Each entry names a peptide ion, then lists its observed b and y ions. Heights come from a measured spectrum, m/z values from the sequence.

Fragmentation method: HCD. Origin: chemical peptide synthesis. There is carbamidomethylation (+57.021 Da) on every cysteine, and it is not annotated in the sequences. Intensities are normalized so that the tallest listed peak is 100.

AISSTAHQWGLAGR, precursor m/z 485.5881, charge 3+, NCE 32
175.119 7 y1
185.128 23 b2
232.140 7 y2
272.160 2 b3
303.178 9 y3
416.262 4 y4
462.744 40 y8(2+)
473.283 30 y5
498.262 12 y9(2+)
548.786 12 y10(2+)
592.302 17 y11(2+)
635.818 100 y12(2+)
640.823 3 b13(2+)
659.362 51 y6
692.360 3 y13(2+)
787.421 44 y7
924.480 22 y8
995.517 7 y9
1039.496 2 b10
1096.565 3 y10

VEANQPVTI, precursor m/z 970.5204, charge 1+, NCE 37
132.102 3 y1
229.118 100 b2
233.150 53 y2
300.155 36 b3
332.218 3 y3
414.198 24 b4
429.271 21 y4
542.257 15 b5
639.310 3 b6

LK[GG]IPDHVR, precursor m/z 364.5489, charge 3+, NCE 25
175.119 6 y1
206.127 18 y3(2+)
263.640 2 y4(2+)
274.187 11 y2
312.167 53 y5(2+)
356.229 16 b2
368.709 36 y6(2+)
411.246 22 y3
469.313 10 b3
489.778 17 y7(2+)
526.273 13 y4
623.326 100 y5
681.393 1 b5
736.410 14 y6

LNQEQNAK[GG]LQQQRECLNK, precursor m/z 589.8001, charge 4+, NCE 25
147.113 5 y1
228.134 30 b2
261.156 5 y2
356.193 8 b3
410.211 3 y6(2+)
439.563 3 y10(3+)
474.240 4 y7(2+)
485.235 5 b4
520.275 9 y11(3+)
538.269 15 y8(2+)
543.955 19 y12(3+)
581.969 9 y13(3+)
602.299 35 y9(2+)
613.294 7 b5
624.655 8 y14(3+)
658.841 83 y10(2+)
661.654 26 b15(3+)
667.669 15 y15(3+)
699.348 12 b16(3+)
705.360 54 b11(2+)
710.355 52 y16(3+)
727.337 6 b6
737.363 23 b17(3+)
748.370 100 y17(3+)
779.910 35 y11(2+)
798.374 5 b7
815.428 20 y12(2+)
872.450 18 y13(2+)
936.479 15 y14(2+)
991.977 4 b15(2+)
1001.000 18 y15(2+)

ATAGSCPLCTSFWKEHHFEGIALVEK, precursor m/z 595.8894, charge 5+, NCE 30
147.113 24 y1
173.092 40 b2
276.155 26 y2
301.151 10 b4
375.224 19 y3
388.183 12 b5
488.308 9 y4
548.213 36 b6
559.345 17 y5
571.814 29 y10(2+)
574.970 3 y14(3+)
623.993 5 y15(3+)
640.343 21 y11(2+)
645.266 10 b7
653.004 10 y16(3+)
672.429 3 y6
686.686 18 y17(3+)
704.865 8 y12(2+)
729.451 19 y7
740.030 100 y18(3+)
768.912 21 y13(2+)
777.725 18 y19(3+)
810.075 81 y20(3+)
858.493 21 y8
861.952 21 y14(2+)
863.419 14 y21(3+)
892.430 3 y22(3+)
935.486 17 y15(2+)
979.002 22 y16(2+)
1005.562 26 y9
1029.526 19 y17(2+)
1109.541 19 y18(2+)
1142.620 8 y10
1166.083 3 y19(2+)
1214.609 3 y20(2+)

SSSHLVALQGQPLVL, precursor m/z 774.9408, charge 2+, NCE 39
132.102 3 y1
231.170 24 y2
341.680 3 b7(2+)
344.254 1 y3
398.222 10 b8(2+)
399.162 53 b4
441.307 15 y4
462.251 10 b9(2+)
490.762 7 b10(2+)
512.246 93 b5
554.791 1 b11(2+)
603.317 4 b12(2+)
611.315 78 b6
682.352 100 b7
795.436 51 b8
923.495 17 b9
980.516 14 b10
1108.575 22 b11

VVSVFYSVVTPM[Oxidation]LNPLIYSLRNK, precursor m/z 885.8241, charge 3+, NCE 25
199.144 22 b2
261.156 7 y2
286.176 19 b3
385.245 6 b4
532.313 7 b5
695.376 9 b6
780.436 13 y6
787.940 61 y13(2+)
838.464 74 y14(2+)
887.998 100 y15(2+)
937.532 38 y16(2+)
980.545 4 b9
981.048 99 y17(2+)
1062.580 91 y18(2+)
1103.657 7 y9
1136.114 80 y19(2+)
1185.648 16 y20(2+)
1229.164 58 y21(2+)
1574.872 9 y13

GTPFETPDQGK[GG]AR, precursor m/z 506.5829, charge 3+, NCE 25
159.076 22 b2
175.119 3 y1
246.156 9 y2
273.161 4 y4(2+)
337.191 10 y5(2+)
443.230 20 y7(2+)
488.294 7 y3
493.754 13 y8(2+)
545.315 43 y4
558.276 7 y9(2+)
631.810 7 y10(2+)
673.374 13 y5
680.336 100 y11(2+)
788.401 6 y6
885.454 30 y7
986.501 10 y8
1115.544 6 y9
1262.612 3 y10

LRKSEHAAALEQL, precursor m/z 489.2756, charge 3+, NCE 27
132.102 23 y1
260.160 4 y2
411.733 2 b7(2+)
447.251 9 b8(2+)
482.770 51 b9(2+)
539.312 84 b10(2+)
603.833 100 b11(2+)
667.862 44 b12(2+)
751.421 1 b6
964.532 1 b9